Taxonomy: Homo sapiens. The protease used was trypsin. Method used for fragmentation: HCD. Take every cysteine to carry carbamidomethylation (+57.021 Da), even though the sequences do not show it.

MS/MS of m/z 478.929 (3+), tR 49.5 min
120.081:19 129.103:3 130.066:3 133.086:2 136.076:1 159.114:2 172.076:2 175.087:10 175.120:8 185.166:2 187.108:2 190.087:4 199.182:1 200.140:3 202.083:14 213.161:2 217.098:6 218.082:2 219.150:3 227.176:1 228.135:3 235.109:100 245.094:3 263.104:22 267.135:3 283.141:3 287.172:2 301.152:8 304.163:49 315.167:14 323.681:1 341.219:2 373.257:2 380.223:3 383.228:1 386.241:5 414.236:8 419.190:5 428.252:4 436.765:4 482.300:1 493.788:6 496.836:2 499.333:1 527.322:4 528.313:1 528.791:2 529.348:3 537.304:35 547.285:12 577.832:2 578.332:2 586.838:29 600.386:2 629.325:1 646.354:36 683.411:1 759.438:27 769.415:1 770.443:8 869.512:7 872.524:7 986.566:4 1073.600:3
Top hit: DFVSNLIVKDQ[Deamidated]R - 99%
Elemental formula: C63H103N17O21 | Explained intensity: 85% | Organism: Homo sapiens
Assigned peaks: {"175.120": "y(1)", "304.163": "y(2)", "419.190": "y(3)", "547.285": "y(4)", "646.354": "y(5)", "323.681": "y(5)^2", "759.438": "y(6)", "380.223": "y(6)^2", "872.524": "y(7)", "436.765": "y(7)^2", "986.566": "y(8)", "493.788": "y(8)^2", "1073.600": "y(9)", "537.304": "y(9)^2", "586.838": "y(10)^2", "263.104": "b(2)", "629.325": "y(5)-NH3", "315.167": "y(5)-NH3^2", "428.252": "y(7)-NH3^2", "528.791": "y(9)-NH3^2", "577.832": "y(10)-H2O^2", "245.094": "b(2)-H2O", "235.109": "a(2)", "159.114": "int VS-CO", "185.166": "int IV-CO", "187.108": "int VS", "199.182": "int LI-CO", "200.140": "int NL-CO", "202.083": "int SN", "213.161": "int IV", "227.176": "int LI", "228.135": "int NL", "283.141": "int VSN-H2O", "301.152": "int VSN", "341.219": "int NLI", "414.236": "int VSNL", "120.081": "imm. F", "578.332": "y(10)-H2O^2+i"}